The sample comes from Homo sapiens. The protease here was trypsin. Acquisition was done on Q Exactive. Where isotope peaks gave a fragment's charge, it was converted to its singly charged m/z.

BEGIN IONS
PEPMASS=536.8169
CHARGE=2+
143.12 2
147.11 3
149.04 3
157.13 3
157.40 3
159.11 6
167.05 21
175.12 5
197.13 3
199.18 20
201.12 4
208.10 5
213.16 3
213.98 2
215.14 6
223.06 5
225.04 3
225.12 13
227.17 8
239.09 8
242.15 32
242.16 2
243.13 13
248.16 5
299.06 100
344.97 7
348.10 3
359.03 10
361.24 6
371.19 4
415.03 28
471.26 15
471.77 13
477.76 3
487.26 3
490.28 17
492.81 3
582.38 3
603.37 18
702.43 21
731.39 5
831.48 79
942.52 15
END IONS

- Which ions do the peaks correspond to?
  147.11 is y1, 197.13 is internal-LT-H2O, 213.16 is internal-VI, 215.14 is internal-LT, 225.12 is b2-NH3, 242.15 is b2, 243.13 is internal-IE, 248.16 is y2, 361.24 is y3, 371.19 is b3, 471.26 is y8-H2O²⁺, 490.28 is y4, 603.37 is y5, 702.43 is y6, 831.48 is y7

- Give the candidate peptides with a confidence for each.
  LQEVIELTK
Confidence: confident
Alternatives: n/a

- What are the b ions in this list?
  b2 and b3.